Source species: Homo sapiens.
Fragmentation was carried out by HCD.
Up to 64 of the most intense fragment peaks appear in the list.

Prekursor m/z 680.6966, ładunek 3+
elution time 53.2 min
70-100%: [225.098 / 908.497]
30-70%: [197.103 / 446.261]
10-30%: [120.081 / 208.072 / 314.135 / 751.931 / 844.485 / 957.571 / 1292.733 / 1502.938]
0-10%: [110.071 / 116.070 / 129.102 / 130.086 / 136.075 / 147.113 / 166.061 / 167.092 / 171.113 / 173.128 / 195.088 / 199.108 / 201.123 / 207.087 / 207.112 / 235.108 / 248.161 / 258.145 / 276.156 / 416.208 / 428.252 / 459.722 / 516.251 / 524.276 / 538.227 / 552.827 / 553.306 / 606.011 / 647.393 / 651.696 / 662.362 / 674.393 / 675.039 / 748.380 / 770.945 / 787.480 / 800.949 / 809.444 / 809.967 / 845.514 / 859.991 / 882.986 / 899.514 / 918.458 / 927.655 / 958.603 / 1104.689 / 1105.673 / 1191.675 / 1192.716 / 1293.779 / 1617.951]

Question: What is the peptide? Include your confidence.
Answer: SHPTDPLTSFLGLRLEEK (prob. 99%)

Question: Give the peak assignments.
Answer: {"110.071": "Imm-H", "120.081": "Imm-F", "129.102": "y1-H2O", "130.086": "y1-NH3", "147.113": "y1", "171.113": "internal LG", "197.103": "a2", "199.108": "internal PT", "207.087": "b2-H2O", "207.112": "internal SF-CO", "225.098": "b2", "235.108": "internal SF", "258.145": "y2-H2O", "276.156": "y2", "314.135": "internal PTD", "416.208": "b8-H2O^2+", "459.722": "b9-H2O^2+", "538.227": "b5", "552.827": "y9^2+", "674.393": "y5", "751.931": "y13^2+", "787.480": "y6", "809.444": "y14^2+", "844.485": "y7", "908.497": "y16^2+", "957.571": "y8", "1191.675": "y10", "1292.733": "y11"}

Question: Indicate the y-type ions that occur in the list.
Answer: y1, y2, y5, y6, y7, y8, y9, y10, y11, y13, y14 and y16.

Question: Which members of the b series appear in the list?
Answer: b2 and b5.

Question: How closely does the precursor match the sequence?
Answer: The calculated m/z comes out at 680.6969, for an error of -0.4 ppm.

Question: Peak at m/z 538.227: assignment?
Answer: The ion b5 accounts for m/z 538.227: the first 5 residues (SHPTD), charge 1+.